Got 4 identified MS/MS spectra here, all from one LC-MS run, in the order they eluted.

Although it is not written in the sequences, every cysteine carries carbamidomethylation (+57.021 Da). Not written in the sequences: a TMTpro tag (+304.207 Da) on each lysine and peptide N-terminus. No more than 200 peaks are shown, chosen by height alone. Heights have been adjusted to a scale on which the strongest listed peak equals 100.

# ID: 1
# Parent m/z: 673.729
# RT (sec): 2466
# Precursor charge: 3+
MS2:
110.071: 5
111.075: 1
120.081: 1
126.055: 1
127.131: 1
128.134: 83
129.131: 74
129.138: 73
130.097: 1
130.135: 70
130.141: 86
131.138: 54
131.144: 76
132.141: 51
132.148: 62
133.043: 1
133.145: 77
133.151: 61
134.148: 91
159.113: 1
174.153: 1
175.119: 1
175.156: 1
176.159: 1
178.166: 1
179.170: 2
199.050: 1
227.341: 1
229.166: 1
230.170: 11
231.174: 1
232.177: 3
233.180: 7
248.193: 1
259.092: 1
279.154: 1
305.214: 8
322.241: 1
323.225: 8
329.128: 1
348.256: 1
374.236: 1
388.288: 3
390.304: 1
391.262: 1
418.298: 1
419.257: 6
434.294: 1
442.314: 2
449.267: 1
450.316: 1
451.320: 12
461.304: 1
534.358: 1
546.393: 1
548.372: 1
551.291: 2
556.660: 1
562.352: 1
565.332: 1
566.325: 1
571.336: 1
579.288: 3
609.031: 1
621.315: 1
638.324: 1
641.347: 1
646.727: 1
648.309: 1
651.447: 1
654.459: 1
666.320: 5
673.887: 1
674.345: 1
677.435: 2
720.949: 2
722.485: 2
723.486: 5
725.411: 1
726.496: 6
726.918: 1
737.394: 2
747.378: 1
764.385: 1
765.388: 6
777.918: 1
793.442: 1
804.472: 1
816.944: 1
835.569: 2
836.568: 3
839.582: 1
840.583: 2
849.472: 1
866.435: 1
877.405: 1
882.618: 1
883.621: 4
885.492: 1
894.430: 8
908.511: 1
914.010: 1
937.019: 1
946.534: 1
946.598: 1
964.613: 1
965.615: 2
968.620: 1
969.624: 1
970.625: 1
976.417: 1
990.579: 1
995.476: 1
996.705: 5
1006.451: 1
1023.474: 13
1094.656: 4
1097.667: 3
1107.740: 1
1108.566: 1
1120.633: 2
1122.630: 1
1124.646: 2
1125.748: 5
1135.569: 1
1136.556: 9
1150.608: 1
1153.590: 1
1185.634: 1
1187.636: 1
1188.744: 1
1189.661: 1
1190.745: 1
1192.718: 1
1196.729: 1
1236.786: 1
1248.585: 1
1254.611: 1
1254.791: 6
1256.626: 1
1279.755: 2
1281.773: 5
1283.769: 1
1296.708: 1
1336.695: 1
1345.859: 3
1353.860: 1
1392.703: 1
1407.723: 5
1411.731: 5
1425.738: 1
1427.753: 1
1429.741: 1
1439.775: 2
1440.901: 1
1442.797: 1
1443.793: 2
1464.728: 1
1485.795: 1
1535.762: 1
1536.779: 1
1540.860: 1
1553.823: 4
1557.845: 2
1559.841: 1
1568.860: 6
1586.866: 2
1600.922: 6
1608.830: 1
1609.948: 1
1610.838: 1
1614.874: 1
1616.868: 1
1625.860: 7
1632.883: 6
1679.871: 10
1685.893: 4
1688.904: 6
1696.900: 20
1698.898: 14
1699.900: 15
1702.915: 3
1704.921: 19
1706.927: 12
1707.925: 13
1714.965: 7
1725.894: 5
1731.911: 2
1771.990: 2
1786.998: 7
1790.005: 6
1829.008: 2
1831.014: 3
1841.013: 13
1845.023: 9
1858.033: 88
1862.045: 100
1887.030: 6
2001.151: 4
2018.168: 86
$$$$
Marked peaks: 451.320 = y1, 883.621 = y2, 442.314 = y2(2+), 996.705 = y3, 1125.748 = y4, 1254.791 = y5, 1353.860 = y6, 677.435 = y6(2+), 1440.901 = y7, 720.949 = y7(2+), 1600.922 = y8, 419.257 = b1, 579.288 = b2, 666.320 = b3, 765.388 = b4, 894.430 = b5, 1023.474 = b6, 1136.556 = b7, 1568.860 = b8, 434.294 = y1-NH3, 1107.740 = y4-H2O, 1236.786 = y5-H2O, 648.309 = b3-H2O, 747.378 = b4-H2O, 877.405 = b5-NH3, 1006.451 = b6-NH3, 391.262 = a1, 551.291 = a2, 638.324 = a3, 737.394 = a4, 866.435 = a5, 995.476 = a6, 1108.566 = a7, 1540.860 = a8, 133.043 = imm C(cam), 305.214 = cleaved tag, 127.131 = tag reporter, 128.134 = tag reporter, 129.131 = tag reporter, 129.138 = tag reporter, 130.135 = tag reporter, 130.141 = tag reporter, 131.138 = tag reporter, 131.144 = tag reporter, 132.141 = tag reporter, 132.148 = tag reporter, 133.145 = tag reporter, 133.151 = tag reporter, 134.148 = tag reporter
Candidates:
1) NCSVEEIKK [high, 99%]
Monoisotopic mass: 2018.1652 Da
Species: Rattus norvegicus

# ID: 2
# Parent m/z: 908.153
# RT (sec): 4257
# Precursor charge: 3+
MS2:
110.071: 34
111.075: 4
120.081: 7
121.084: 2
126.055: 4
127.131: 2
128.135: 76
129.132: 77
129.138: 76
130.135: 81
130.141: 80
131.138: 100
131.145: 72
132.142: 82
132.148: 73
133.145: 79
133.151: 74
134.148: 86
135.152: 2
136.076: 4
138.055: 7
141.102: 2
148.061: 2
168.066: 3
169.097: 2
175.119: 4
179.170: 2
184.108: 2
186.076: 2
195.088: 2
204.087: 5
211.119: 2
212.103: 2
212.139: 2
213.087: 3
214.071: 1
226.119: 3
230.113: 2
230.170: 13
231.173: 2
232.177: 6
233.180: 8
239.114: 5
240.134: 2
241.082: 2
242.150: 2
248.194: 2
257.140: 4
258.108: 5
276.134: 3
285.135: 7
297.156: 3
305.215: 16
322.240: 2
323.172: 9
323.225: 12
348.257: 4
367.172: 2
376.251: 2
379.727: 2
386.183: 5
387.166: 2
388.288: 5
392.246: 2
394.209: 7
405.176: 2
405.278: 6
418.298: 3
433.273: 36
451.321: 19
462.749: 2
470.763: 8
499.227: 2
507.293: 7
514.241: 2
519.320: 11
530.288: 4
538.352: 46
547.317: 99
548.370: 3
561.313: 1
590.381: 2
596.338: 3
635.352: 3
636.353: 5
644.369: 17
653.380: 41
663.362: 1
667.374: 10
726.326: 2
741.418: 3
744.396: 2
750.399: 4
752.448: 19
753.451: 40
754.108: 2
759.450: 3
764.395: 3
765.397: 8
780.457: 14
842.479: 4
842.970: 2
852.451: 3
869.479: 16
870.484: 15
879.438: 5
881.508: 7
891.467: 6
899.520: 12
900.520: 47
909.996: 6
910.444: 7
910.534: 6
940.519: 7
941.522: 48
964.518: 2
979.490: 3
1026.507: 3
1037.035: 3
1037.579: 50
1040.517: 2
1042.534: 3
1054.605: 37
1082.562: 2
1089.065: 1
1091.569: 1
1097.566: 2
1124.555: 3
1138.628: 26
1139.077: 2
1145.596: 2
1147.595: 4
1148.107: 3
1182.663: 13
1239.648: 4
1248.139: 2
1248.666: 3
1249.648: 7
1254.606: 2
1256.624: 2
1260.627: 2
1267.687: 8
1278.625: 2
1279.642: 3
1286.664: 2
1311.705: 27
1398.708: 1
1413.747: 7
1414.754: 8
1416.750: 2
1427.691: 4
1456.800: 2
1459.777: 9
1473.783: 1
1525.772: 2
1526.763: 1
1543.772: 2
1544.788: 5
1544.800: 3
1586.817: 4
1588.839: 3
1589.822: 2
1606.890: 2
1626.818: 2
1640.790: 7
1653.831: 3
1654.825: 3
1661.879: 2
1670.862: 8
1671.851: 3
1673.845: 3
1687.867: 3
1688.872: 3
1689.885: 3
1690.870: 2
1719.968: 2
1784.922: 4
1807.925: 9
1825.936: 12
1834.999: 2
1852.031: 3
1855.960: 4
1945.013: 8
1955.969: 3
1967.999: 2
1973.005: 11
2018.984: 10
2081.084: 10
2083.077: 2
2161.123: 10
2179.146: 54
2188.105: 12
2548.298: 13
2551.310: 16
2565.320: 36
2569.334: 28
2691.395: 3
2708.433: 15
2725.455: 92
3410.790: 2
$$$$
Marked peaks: 451.321 = y1, 538.352 = y2, 653.380 = y3, 752.448 = y4, 899.520 = y5, 1145.596 = y17(2+), 433.273 = b1, 547.317 = b2, 644.369 = b3, 741.418 = b4, 869.479 = b5, 940.519 = b6, 636.353 = y3-NH3, 881.508 = y5-H2O, 1248.666 = y8-NH3, 530.288 = b2-NH3, 852.451 = b5-NH3, 405.278 = a1, 519.320 = a2, 297.156 = int. PQA, 323.172 = int. PPQ, 367.172 = int. QTH, 386.183 = int. THF, 387.166 = int. QEF-H2O, 394.209 = int. PPQA, 405.176 = int. QEF, 499.227 = int. HFVD, 507.293 = int. PPQAL, 514.241 = int. FQTH, 635.352 = int. PPQALQ, 110.071 = imm H, 120.081 = imm F, 305.215 = cleaved tag, 127.131 = tag reporter, 128.135 = tag reporter, 129.132 = tag reporter, 129.138 = tag reporter, 130.135 = tag reporter, 130.141 = tag reporter, 131.138 = tag reporter, 131.145 = tag reporter, 132.142 = tag reporter, 132.148 = tag reporter, 133.145 = tag reporter, 133.151 = tag reporter, 134.148 = tag reporter, 135.152 = tag reporter, 111.075 = imm H M+1, 121.084 = imm F M+1, 870.484 = b5 M+1
Candidates:
1) QNPPQALQEFQTHFVDSK [high, 98%]
Monoisotopic mass: 2721.4372 Da
Species: Rattus norvegicus

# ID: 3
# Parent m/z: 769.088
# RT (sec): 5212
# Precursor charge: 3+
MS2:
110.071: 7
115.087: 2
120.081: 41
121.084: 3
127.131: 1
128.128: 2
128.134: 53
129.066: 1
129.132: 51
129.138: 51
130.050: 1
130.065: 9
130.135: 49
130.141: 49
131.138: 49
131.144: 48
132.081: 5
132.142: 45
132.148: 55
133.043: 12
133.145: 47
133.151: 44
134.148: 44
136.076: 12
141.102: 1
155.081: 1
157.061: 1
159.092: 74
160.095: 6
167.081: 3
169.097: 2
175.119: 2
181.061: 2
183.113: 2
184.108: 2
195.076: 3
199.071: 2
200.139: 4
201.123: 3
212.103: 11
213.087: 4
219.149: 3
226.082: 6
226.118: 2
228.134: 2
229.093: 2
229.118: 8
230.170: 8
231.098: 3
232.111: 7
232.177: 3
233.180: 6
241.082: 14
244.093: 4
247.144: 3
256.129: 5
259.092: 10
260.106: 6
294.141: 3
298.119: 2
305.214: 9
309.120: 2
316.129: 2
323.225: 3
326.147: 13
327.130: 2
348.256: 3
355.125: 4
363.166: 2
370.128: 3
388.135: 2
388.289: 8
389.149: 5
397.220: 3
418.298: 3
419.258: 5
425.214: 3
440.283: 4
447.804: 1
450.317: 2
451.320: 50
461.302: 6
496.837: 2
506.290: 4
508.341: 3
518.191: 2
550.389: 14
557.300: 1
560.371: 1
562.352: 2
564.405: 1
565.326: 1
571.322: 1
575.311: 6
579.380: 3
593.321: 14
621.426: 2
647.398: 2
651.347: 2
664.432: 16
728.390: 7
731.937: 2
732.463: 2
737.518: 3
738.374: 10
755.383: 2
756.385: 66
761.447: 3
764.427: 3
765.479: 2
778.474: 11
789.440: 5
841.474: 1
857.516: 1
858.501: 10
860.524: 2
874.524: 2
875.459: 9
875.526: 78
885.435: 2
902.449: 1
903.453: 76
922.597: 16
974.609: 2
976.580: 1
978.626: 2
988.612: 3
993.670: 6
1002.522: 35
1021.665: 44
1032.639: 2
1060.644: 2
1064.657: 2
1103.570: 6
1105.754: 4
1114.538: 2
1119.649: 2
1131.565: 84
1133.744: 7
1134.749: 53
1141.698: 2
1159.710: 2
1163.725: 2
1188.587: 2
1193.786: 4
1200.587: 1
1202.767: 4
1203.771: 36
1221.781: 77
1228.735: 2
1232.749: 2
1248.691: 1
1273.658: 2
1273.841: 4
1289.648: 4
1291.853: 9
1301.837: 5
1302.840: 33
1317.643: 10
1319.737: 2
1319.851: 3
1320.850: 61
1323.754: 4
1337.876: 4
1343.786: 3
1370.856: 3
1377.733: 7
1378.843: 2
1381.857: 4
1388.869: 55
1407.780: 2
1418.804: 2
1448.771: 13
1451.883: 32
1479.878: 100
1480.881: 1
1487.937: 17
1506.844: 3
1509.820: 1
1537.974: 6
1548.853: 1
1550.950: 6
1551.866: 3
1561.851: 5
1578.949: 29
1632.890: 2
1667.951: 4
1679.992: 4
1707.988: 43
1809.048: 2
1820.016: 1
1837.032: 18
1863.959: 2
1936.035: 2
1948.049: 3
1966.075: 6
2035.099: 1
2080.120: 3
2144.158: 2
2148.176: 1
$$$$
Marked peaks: 451.320 = y1, 550.389 = y2, 664.432 = y3, 778.474 = y4, 875.526 = y5, 988.612 = y6, 419.258 = b1, 506.290 = b2, 593.321 = b3, 756.385 = b4, 903.453 = b5, 1002.522 = b6, 1131.565 = b7, 1317.643 = b8, 761.447 = y4-NH3, 858.501 = y5-NH3, 575.311 = b3-H2O, 738.374 = b4-H2O, 885.435 = b5-H2O, 1114.538 = b7-NH3, 565.326 = a3, 728.390 = a4, 875.459 = a5, 1103.570 = a7, 1289.648 = a8, 326.147 = int. PNN, 425.214 = int. PNNV, 120.081 = imm F, 136.076 = imm Y, 159.092 = imm W, 305.214 = cleaved tag, 127.131 = tag reporter, 128.128 = tag reporter, 128.134 = tag reporter, 129.132 = tag reporter, 129.138 = tag reporter, 130.135 = tag reporter, 130.141 = tag reporter, 131.138 = tag reporter, 131.144 = tag reporter, 132.142 = tag reporter, 132.148 = tag reporter, 133.145 = tag reporter, 133.151 = tag reporter, 134.148 = tag reporter, 121.084 = imm F M+1, 160.095 = imm W M+1
Candidates:
1) NSSYFVEWIPNNVK [high, 99%]
Monoisotopic mass: 2304.2400 Da
Likely also present: RPAVYIDEEALAQAQQDFFQK/4 at m/z 769.67, with 579.380 = y2, 1119.649 = b7, 1248.691 = b8, 1377.733 = b9, 1448.771 = b10, 1561.851 = b11, 1632.890 = b12

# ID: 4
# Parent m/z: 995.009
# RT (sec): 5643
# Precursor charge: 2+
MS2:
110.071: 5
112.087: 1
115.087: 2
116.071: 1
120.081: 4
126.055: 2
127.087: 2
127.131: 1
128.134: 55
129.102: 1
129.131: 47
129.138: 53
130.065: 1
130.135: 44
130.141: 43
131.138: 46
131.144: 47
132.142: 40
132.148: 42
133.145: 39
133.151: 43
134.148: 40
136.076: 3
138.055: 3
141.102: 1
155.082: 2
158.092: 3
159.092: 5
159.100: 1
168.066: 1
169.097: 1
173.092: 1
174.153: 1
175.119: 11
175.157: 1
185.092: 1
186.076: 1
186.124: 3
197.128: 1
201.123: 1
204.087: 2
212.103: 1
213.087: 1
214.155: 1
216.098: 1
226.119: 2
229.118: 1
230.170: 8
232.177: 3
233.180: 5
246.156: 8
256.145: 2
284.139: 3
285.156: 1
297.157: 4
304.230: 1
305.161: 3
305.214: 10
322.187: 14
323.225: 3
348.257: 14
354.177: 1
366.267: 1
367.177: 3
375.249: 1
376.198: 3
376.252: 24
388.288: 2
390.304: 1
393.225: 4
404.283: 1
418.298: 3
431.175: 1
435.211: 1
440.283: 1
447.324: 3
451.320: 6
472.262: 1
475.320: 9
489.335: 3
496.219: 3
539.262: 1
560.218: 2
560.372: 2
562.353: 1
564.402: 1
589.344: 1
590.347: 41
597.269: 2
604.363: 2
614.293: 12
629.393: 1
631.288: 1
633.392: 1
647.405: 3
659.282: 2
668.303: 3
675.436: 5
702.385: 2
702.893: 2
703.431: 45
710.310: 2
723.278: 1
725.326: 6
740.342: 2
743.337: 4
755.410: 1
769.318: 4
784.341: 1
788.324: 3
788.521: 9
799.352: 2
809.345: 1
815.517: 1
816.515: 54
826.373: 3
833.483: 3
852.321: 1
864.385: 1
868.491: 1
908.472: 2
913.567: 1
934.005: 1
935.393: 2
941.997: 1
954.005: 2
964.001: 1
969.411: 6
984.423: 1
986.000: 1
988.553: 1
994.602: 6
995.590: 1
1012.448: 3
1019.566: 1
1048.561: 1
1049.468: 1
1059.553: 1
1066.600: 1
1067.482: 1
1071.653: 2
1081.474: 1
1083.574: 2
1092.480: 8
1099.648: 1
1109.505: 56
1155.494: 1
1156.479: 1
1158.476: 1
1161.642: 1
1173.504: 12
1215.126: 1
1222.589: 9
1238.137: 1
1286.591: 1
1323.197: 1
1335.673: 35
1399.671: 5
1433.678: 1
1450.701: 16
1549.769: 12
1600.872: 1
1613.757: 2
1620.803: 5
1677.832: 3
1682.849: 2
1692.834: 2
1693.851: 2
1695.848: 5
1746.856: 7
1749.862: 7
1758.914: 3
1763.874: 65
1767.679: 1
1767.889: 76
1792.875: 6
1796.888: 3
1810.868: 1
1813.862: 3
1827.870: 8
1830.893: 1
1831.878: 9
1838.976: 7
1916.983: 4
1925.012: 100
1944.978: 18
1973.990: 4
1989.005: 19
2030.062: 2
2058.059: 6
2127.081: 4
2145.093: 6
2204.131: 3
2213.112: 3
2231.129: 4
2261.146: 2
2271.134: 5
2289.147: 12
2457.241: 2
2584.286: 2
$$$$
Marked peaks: 175.119 = y1, 322.187 = y2, 614.293 = y4, 743.337 = y5, 1173.504 = y8, 1286.591 = y9, 1399.671 = y10, 1613.757 = y12, 376.252 = b1, 475.320 = b2, 590.347 = b3, 703.431 = b4, 816.515 = b5, 913.567 = b6, 1099.648 = b7, 158.092 = y1-NH3, 305.161 = y2-NH3, 597.269 = y4-NH3, 725.326 = y5-H2O, 826.373 = y6-CH4SO, 1012.448 = y7-CH4SO, 1109.505 = y8-CH4SO, 1155.494 = y8-H2O, 1156.479 = y8-NH3, 1222.589 = y9-CH4SO, 1335.673 = y10-CH4SO, 1450.701 = y11-CH4SO, 1549.769 = y12-CH4SO, 1796.888 = b12-H2O, 348.257 = a1, 447.324 = a2, 562.353 = a3, 675.436 = a4, 788.521 = a5, 1071.653 = a7, 986.000 = prec-H2O(2+), 1989.005 = prec, 431.175 = int. PWM[Oxidation], 560.218 = int. PWM[Oxidation]E, 723.278 = int. PWM[Oxidation]EY, 852.321 = int. PWM[Oxidation]EYE, 112.087 = imm R-NH3, 120.081 = imm F, 136.076 = imm Y, 159.092 = imm W, 305.214 = cleaved tag, 127.131 = tag reporter, 128.134 = tag reporter, 129.131 = tag reporter, 129.138 = tag reporter, 130.135 = tag reporter, 130.141 = tag reporter, 131.138 = tag reporter, 131.144 = tag reporter, 132.142 = tag reporter, 132.148 = tag reporter, 133.145 = tag reporter, 133.151 = tag reporter, 134.148 = tag reporter
Candidates:
1) AVDLIPWM[Oxidation]EYEFR [high, 99%]
Monoisotopic mass: 1988.0038 Da
Species: Rattus norvegicus

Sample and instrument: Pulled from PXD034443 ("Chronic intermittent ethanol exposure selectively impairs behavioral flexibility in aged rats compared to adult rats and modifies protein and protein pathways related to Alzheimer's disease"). Species sampled: Rattus norvegicus. Conditions of this sample: material: hippocampus; time: aged (70 weeks old at start); tmt mix: ethanol gavage and water gavage rats; fraction: 3. Cleaved with trypsin. The data come from Q Exactive HF.